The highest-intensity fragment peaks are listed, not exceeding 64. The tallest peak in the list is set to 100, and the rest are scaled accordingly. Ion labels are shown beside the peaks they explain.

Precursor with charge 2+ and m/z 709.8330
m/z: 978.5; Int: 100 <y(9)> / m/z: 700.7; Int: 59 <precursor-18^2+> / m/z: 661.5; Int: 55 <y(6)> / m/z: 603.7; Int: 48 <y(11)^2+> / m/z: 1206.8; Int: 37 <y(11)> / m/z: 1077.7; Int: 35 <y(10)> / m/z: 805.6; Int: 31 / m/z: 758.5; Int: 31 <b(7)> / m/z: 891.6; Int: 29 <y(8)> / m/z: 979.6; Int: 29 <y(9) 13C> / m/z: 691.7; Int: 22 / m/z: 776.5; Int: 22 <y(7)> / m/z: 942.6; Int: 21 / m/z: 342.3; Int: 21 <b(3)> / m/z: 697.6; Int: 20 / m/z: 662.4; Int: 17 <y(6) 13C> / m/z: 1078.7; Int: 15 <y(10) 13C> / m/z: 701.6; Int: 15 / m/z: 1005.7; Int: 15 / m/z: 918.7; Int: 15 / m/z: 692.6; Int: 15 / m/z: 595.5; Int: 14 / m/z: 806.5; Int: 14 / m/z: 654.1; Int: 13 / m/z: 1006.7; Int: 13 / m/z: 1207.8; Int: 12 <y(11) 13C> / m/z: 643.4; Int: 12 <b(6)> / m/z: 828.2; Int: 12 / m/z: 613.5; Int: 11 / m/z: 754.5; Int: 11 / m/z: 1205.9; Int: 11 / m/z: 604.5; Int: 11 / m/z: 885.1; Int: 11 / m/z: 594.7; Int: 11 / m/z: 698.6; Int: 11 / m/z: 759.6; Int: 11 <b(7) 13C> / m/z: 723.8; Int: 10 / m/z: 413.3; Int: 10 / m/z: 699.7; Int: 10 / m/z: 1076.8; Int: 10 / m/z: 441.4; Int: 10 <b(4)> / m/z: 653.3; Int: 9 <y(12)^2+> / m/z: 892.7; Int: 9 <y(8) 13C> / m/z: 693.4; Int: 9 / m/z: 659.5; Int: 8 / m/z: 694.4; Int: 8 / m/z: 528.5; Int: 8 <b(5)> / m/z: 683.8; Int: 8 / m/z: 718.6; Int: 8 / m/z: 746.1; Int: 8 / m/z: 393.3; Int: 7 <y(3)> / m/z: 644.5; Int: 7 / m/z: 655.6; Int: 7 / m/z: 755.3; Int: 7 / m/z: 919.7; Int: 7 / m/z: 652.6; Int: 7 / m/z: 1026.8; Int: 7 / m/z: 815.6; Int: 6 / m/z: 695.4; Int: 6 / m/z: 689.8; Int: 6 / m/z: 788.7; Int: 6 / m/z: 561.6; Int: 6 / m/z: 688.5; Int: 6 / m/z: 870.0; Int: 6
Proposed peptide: IVEVSDDPGNSMR [high, 99%]
Modifications: none
Explained intensity: 55%
Bond coverage: 8 of 12
From protein: Glycosyltransferase (SELMODRAFT_84423, D8R4R9)
Protein's organism: Selaginella moellendorffii

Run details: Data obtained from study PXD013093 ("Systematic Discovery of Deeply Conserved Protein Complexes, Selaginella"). Sample source (organism): Selaginella moellendorffii. Experimental condition: run type: fraction series; material: green tissue; extract: native protein extract, size exclusion chromatography; fraction: SEC fraction 26. The proteins had been digested by trypsin. Spectra from Orbitrap Fusion Lumos. Fragment tolerance: 0.5 m/z.